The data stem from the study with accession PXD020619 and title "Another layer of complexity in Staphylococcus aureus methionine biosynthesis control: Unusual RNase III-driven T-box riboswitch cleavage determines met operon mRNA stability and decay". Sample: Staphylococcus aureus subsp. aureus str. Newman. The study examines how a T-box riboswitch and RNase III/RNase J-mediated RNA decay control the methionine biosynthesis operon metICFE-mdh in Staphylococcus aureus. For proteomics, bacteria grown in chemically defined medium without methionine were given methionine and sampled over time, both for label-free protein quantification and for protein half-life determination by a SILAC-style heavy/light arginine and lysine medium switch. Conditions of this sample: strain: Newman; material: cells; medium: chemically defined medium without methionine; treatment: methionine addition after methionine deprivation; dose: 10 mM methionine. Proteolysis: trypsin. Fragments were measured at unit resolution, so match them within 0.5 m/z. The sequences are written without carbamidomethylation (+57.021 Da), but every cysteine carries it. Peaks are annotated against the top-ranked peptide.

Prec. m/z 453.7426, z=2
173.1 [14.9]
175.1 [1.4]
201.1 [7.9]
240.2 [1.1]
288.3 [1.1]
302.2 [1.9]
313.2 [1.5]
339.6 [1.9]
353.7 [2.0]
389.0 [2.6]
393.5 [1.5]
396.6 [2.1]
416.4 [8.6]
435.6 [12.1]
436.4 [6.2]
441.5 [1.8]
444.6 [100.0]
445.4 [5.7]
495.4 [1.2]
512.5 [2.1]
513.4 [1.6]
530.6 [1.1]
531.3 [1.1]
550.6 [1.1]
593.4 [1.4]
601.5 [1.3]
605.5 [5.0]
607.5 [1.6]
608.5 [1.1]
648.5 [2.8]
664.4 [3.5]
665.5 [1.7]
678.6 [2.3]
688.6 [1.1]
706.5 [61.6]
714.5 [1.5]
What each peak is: 605.5 -> y5, 706.5 -> y6 +T, 353.7 -> y6^2, 201.1 -> b2 +SI, 173.1 -> a2, 444.6 -> prec-H2O^2
Proposed peptide: SITTDELK (likely, 80%); else another sequence or form (unlikely, 20%)
Neutral mass: 905.471 Da